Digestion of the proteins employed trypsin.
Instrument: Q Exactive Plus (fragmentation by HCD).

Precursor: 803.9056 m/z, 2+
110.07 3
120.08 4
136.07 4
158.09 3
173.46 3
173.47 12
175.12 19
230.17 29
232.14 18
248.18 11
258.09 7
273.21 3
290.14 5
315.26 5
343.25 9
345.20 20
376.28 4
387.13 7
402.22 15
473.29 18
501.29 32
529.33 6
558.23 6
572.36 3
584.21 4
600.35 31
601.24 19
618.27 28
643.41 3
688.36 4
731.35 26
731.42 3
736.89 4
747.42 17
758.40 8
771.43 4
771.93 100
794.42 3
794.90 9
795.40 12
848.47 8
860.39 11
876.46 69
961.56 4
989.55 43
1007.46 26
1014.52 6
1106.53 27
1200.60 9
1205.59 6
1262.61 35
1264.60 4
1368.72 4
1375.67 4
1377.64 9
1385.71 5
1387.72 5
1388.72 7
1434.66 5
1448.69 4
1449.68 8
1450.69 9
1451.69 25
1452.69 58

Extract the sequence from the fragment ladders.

Converting the precursor at m/z 803.9056 (2+) to neutral mass gives 1605.797 Da.

y series read C-terminus first; origin at water plus a proton (19.018):
y1 175.12: +156.10 = R
y2 232.14: +57.02 = G
y(n) 618.27: +386.13 = a gap of unknown composition
y(n) 731.35: +113.08 = L/I
y(n) 860.39: +129.04 = E
y(n) 1007.46: +147.07 = F
y(n) 1106.53: +99.07 = V
y(n) 1205.59: +99.06 = V
y(n) 1262.61: +57.02 = G
From the last y ion up to MH+: 344.19 = D with the terminal +229.16

b ladder, read from the N-terminal end, beginning with a proton (1.007):
b1 345.20: +344.19 = D with the terminal +229.16
b2 402.22: +57.02 = G
b3 501.29: +99.07 = V
b4 600.35: +99.06 = V
b5 747.42: +147.07 = F
b6 876.46: +129.04 = E
b7 989.55: +113.09 = L/I
b(n) 1375.67: +386.12 = a gap of unknown composition
From the last b ion to the whole peptide (MH+, less water): 213.12 = a mass that would fit G + R, or N + V

From these steps alone: [+229.1629]-DGVVFEL[gap 386.12]GR. Mass does not tell L from I, so L stands for either.

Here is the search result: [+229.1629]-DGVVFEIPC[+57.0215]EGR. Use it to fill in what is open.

386.12 = PC[+57.0215]E (calculated 386.126)
Peptide mass: 1605.802 Da (calculated).

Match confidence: 99%
Explained peaks:
m/z 120.08: Imm-F
m/z 158.09: y1-NH3
m/z 175.12: y1
m/z 230.17: whole tag
m/z 232.14: y2
m/z 258.09: internal PC[+57.0215]
m/z 345.20: b1
m/z 387.13: internal PC[+57.0215]E
m/z 402.22: b2
m/z 473.29: a3
m/z 501.29: b3
m/z 572.36: a4
m/z 600.35: b4
m/z 601.24: y5-NH3
m/z 618.27: y5
m/z 731.35: y6
m/z 747.42: b5
m/z 794.90: precursor-H2O++
m/z 795.40: precursor-NH3++
m/z 848.47: a6
m/z 860.39: y7
m/z 876.46: b6
m/z 961.56: a7
m/z 989.55: b7
m/z 1007.46: y8
m/z 1106.53: y9
m/z 1205.59: y10
m/z 1262.61: y11
m/z 1375.67: b10